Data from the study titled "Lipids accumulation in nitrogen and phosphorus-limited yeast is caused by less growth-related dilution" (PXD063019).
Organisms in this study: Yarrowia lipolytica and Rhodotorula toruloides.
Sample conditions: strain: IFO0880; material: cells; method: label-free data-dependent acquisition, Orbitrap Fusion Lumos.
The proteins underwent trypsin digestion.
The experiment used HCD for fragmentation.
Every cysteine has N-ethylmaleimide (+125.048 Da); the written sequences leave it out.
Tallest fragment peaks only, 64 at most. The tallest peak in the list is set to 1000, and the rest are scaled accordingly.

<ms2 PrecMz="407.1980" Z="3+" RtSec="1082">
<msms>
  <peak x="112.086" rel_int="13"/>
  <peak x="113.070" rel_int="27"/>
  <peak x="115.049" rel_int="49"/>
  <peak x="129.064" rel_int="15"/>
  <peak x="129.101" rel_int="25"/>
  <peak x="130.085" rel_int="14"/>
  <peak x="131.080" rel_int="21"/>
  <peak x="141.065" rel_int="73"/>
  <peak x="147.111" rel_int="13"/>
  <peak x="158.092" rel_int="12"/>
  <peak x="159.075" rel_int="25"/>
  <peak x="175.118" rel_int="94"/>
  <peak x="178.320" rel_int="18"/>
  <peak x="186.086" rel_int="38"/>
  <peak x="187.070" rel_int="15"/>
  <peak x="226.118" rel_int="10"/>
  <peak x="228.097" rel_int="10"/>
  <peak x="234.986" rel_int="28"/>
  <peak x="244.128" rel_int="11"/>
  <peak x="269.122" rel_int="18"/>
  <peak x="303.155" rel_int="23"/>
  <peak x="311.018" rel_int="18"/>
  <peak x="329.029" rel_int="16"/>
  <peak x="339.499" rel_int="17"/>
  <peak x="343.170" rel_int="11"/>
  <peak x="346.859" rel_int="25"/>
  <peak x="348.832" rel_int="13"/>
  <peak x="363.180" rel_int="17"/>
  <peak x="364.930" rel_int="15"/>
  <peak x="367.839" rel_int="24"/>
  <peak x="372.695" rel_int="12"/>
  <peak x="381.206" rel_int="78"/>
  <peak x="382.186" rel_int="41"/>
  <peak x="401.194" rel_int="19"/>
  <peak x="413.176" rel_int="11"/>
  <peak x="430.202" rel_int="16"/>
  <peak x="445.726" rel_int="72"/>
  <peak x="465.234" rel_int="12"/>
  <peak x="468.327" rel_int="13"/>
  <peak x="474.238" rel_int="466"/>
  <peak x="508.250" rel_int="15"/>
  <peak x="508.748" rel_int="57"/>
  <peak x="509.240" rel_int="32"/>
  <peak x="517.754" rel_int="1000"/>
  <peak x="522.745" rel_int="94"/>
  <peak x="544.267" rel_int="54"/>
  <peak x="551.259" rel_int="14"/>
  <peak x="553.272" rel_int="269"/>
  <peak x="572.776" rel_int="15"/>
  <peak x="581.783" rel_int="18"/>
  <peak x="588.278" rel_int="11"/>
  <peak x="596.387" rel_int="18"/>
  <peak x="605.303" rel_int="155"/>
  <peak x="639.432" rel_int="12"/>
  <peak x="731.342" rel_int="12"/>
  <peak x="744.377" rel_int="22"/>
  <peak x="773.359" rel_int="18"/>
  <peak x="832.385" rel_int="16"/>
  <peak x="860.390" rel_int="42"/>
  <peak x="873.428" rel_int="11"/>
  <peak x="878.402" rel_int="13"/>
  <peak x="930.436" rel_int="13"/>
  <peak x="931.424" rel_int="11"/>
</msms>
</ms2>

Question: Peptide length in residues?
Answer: Residue count: 12.

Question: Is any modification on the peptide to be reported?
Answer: No, there is none to report.

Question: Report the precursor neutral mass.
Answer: 1218.572 Da, obtained as 3 × (m/z − 1.00728).

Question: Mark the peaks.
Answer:
175.118: y1 +R
226.118: y3(2+) +FE
508.250: y4 +G
605.303: y5 +P
303.155: y5(2+)
381.206: y6(2+) +R
445.726: y7(2+) +E
474.238: y8(2+) +G
517.754: y9(2+) +S
553.272: y10(2+) +A
581.783: y11(2+) +G
115.049: b2 +GG
186.086: b3 +A
588.278: y5-NH3
744.377: y6-NH3
372.695: y6-NH3(2+)
873.428: y7-NH3
930.436: y8-NH3
465.234: y8-H2O(2+)
508.748: y9-H2O(2+)
509.240: y9-NH3(2+)
544.267: y10-H2O(2+)
572.776: y11-H2O(2+)
158.092: a3
401.194: prec-H2O(3+)
129.064: internal GA
131.080: internal AS-CO
141.065: internal AS-H2O
159.075: internal AS
187.070: internal GE
343.170: internal GER
430.202: internal SGER
112.086: R-NH3 immonium

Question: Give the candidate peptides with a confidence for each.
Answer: {"GGASGERPGFER": "high"}

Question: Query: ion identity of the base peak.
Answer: Peak at m/z 517.754, assigned y9(2+): the last 9 residues (SGERPGFER), charge 2+.

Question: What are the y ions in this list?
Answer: y1, y3, y4, y5, y6, y7, y8, y9, y10 and y11.